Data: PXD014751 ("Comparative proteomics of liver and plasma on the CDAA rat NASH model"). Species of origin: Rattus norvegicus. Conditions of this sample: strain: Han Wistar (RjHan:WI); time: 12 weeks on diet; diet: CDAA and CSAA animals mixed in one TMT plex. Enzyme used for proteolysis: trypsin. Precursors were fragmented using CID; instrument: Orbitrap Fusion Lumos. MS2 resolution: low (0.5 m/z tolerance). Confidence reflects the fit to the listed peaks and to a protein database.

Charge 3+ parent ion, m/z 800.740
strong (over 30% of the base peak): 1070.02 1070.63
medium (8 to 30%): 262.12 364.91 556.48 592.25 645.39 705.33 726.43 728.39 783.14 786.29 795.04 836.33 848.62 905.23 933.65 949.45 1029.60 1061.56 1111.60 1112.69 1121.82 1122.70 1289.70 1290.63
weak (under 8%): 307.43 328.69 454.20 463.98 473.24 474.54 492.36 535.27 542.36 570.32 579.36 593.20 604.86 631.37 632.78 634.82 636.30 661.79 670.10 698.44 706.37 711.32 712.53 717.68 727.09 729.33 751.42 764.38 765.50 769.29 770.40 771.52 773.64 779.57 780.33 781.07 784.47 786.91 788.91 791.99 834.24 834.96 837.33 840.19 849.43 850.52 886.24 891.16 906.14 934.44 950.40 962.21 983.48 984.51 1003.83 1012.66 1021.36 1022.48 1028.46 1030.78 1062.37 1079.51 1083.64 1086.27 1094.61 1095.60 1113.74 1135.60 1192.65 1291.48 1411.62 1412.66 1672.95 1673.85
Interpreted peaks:
ion	m/z
y2	262.12
b4^2+	364.91
y5	535.27
b8^2+	556.48
y6	592.25
y6 M+1	593.20
y13^2+	645.39
b11^2+	661.79
y7	705.33
y7 M+1	706.37
b12^2+	726.43
b4	728.39
b4 M+1	729.33
b13^2+	783.14
p-18^3+	795.04
y8	836.33
y8 M+1	837.33
b14^2+	848.62
b15^2+	905.23
b16^2+	933.65
y9	949.45
y9 M+1	950.40
b7	983.48
b7 M+1	984.51
b18^2+	1012.66
y20^2+	1029.60
b19^2+	1070.02
b8	1111.60
b8 M+1	1112.69
y11	1135.60
y12	1192.65
y13	1289.70
y13 M+1	1290.63
Assignment: [+229.1629]-LNRDPTGQPGGELMLGGTDSR - 99%
Modified residues: a TMT 6/10/11-plex tag on the N-terminus | Chemical formula: C96[13C]4H167N30[15N]O35S | Intensity explained: 53% | Backbone bonds with an ion: 14 of 20 | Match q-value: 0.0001 | From protein: Cathepsin D (Ctsd, P24268) | Position in protein: 228-248 | Taxon: Rattus norvegicus | Termini: one end was not made by the enzyme | Stretches of unproven order: N2-D4, P5-G7, G17-T18, S20-R21